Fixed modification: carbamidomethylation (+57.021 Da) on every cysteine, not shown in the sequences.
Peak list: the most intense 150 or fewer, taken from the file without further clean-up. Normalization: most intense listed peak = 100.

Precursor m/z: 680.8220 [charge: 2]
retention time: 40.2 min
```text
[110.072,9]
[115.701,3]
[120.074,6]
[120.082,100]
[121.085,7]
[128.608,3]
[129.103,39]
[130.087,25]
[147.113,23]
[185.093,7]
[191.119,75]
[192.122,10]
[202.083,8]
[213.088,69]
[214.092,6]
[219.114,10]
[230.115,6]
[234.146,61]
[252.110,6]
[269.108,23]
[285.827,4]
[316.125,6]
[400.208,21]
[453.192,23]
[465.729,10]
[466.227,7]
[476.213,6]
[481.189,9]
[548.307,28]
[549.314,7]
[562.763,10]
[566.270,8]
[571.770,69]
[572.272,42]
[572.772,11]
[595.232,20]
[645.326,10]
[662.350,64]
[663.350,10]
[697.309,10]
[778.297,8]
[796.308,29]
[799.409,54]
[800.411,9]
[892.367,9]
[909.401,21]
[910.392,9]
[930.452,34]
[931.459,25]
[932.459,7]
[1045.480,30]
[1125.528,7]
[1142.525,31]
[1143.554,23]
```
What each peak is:
147.113  y1 +K
234.146  y2 +S
548.307  y5 +SNI
662.350  y6 +N
799.409  y7 +H
400.208  y7^2+
930.452  y8 +M
465.729  y8^2+
1045.480  y9 +D
1142.525  y10 +P
571.770  y10^2+
219.114  b2 +AF
129.103  y1-18
130.087  y1-17
645.326  y6-17
562.763  y10-18^2+
796.308  b7-17
191.119  a2
185.093  internal-PD-28
202.083  internal-NS
213.088  internal-PD
252.110  internal-HN
269.108  internal-MH
316.125  internal-NSN
481.189  internal-PDMH
595.232  internal-PDMHN
110.072  imm. H
120.082  imm. F
121.085  imm. F M+1
192.122  a2 M+1
214.092  internal-PD M+1
466.227  y8^2+ M+1
549.314  y5 M+1
572.272  y10^2+ M+1
572.772  y10^2+ M+2
663.350  y6 M+1
800.411  y7 M+1
931.459  y8 M+1
932.459  y8 M+2
Proposed sequence: AFPDMHNSNISK (prob. 99%)
Chemical formula: C58H89N17O19S
Calculated monoisotopic mass: 1359.6241 Da
Error: +3.9 ppm
Explained intensity: 87%
Measured neutral mass: 1359.629 Da

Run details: Taxonomy: Homo sapiens. Fragmentation by HCD.